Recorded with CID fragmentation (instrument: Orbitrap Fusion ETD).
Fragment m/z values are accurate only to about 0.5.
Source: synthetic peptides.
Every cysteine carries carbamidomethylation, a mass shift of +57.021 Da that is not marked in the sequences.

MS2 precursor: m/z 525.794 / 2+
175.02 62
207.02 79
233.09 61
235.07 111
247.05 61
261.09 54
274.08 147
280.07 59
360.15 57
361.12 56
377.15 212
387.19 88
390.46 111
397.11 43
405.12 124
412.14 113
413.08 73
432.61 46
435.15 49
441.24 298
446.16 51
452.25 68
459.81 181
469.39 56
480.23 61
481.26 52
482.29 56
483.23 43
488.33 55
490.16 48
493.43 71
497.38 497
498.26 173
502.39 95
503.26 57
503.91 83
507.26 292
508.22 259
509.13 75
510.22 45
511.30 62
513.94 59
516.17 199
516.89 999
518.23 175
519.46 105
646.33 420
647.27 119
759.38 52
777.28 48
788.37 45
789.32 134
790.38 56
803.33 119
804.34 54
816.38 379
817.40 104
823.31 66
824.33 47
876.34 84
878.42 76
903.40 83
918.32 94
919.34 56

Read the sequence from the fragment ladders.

The precursor at m/z 525.794, charge 2+, has a neutral mass of 1049.573 Da.

y ions: C-terminus first, starting mass water plus a proton (19.018):
y1 175.02: +156.00 = R
y3 387.19: +212.17 = possibly D + P, or L/I + V
y4 518.23: +131.04 = M
y5 646.33: +128.10 = K/Q
y7 816.38: +170.05 = possibly A + V, or G + L/I
y8 903.40: +87.02 = S
The last y ion falls 147.18 short of MH+, which corresponds to F

b-ion series, N-terminus onward, starting at 1.007 (a proton):
b2 235.07: +234.06 = possibly A + Y, or F + S, or H + P, or M(+15.99) + S
b4 405.12: +170.05 = possibly A + V, or G + L/I
b 777.28: +372.16 = maybe W + W
b 876.34: +99.06 = V
The gap from the last b ion to the whole peptide (MH+, less water) is 156.23, which corresponds to R

Given the precursor mass, the b ion at 777.28 and the y ion at 387.19 break bonds that are 112.88 apart: L/I

Putting the steps together: FS<gap 170.05>(K/Q)MLVR. This is not a full sequence. I and L are not distinguished.

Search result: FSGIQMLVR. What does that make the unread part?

170.05 = GI (calculated 170.106)
Peptide mass: 1049.569 Da (calculated).

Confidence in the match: 0.99
Fragment matches:
mz,ion
175.02,y1
207.02,a2
235.07,b2
274.08,y2 or b3-H2O
377.15,a4
387.19,y3
405.12,b4
452.25,y8 2+
516.17,b5-NH3
516.89,precursor-H2O 2+
518.23,y4
646.33,y5
647.27,y5 13C
777.28,b7
816.38,y7
817.40,y7 13C
876.34,b8
903.40,y8